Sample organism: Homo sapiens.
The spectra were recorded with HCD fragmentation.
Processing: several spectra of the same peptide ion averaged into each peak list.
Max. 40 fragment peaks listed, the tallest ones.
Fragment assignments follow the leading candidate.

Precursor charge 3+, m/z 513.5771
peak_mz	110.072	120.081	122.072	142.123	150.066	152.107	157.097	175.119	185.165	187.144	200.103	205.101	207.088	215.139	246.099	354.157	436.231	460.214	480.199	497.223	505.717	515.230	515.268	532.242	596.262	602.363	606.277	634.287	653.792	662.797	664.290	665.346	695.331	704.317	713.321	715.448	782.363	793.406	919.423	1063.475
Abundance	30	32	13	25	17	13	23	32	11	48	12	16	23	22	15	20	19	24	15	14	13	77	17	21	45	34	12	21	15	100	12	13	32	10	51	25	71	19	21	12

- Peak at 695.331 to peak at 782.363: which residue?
  The two peaks differ by 87.032; this matches serine (S), residue mass 87.032.

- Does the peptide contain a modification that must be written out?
  Yes, report carbamidomethylation on C11.

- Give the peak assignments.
  m/z 175.12: y1 +R
m/z 436.23: y4 +GGF
m/z 596.26: y5 +C(cam)
m/z 695.33: y6 +V
m/z 782.36: y7 +S
m/z 919.42: y8 +H
m/z 460.21: y8^2
m/z 1063.48: y10 +GS
m/z 532.24: y10^2
m/z 634.29: y12^2 +GF
m/z 662.80: y13^2 +G
m/z 713.32: y14^2 +T
m/z 215.14: b2 +LT
m/z 653.79: y13-H2O^2
m/z 704.32: y14-H2O^2
m/z 515.27: b6-H2O
m/z 187.14: a2
m/z 205.10: int GF
m/z 110.07: Imm-H
m/z 120.08: Imm-F

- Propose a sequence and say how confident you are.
  LTGGFGSHSVC(cam)GGFR
Estimated confidence: 0.99

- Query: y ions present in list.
  y1, y4, y5, y6, y7, y8, y10, y12, y13 and y14.

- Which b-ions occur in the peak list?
  b2.

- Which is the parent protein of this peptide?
  Keratin, type II cuticular Hb3 (KRT83, P78385), residues 46 to 60 (not unique: other genes encoding it, 2).